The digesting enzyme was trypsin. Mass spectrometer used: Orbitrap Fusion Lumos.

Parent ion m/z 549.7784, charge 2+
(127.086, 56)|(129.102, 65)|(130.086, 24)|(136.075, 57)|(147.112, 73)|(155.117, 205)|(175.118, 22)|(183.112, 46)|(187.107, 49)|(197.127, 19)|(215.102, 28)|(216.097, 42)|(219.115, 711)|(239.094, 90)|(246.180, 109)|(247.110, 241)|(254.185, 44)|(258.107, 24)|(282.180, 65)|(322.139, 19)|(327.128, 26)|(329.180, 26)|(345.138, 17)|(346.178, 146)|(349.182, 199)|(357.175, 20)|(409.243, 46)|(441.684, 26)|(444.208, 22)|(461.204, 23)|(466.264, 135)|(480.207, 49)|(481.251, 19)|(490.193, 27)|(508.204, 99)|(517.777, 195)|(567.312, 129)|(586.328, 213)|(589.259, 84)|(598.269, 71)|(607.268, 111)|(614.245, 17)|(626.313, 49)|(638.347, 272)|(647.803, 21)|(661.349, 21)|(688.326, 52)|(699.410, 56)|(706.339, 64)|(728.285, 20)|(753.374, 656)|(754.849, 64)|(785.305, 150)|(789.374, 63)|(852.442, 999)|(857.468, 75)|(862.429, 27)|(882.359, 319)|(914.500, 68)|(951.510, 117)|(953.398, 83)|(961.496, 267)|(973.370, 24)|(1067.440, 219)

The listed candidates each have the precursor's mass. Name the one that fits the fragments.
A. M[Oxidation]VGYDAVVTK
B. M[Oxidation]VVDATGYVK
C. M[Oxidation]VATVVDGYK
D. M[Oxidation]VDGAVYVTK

B, M[Oxidation]VVDATGYVK. Matches among the b and y ions: 4 for A, 12 for B, 5 for C and 6 for D.

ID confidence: 99%
Fragment ions:
129.102,y1-H2O
130.086,y1-NH3
136.075,imm Y
147.112,y1
183.112,b2-CH4SO
187.107,internal VD-CO
215.102,internal VD
219.115,a2
246.180,y2
247.110,b2
282.180,b3-CH4SO
322.139,internal TGY
345.138,internal DATG
346.178,b3
409.243,y3
461.204,b4
466.264,y4
517.777,p-CH4SO^2+
567.312,y5
626.313,b7-CH4SO
638.347,y6
753.374,y7
789.374,b8-CH4SO
852.442,y8
951.510,y9